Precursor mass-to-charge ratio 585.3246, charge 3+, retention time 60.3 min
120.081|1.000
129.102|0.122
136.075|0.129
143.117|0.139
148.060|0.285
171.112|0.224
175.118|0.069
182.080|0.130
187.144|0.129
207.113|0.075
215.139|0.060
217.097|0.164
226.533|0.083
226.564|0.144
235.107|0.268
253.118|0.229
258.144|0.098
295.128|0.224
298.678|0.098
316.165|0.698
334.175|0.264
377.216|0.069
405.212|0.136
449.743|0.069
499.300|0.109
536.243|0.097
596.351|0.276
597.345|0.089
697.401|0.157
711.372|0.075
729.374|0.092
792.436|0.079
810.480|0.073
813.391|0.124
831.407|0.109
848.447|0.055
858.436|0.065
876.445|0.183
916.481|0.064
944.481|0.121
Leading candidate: RDYTPPTLITPPAGVR - 90%
Modifications: none
Formula: C79H128N22O23
Precursor error: -0.2 ppm
Share of listed intensity explained: 20%
Bonds covered: 6 of 15
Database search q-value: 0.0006
From protein: AAA family ATPase (CBS1_05155, A0ABX5QRX4)
Position in protein: 769-784
Taxon: Fervidobacterium changbaicum
Measured neutral mass: 1752.952 Da
Cleavage: one end was not made by the enzyme
Order not fixed by the main ion series: R1-T4, P5-L8, P12-V15
Fragment ions: 136.075 is Imm-Y, 175.118 is y1, 298.678 is y6^2+, 499.300 is y5, 536.243 is b4, 596.351 is y6, 697.401 is y7, 810.480 is y8, 813.391 is b7-18, 916.481 is a8, 944.481 is b8

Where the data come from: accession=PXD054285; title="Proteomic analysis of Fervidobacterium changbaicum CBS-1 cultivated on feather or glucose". The material is from Fervidobacterium changbaicum. Digestion enzyme: trypsin. MS instrument: Orbitrap Exploris 480.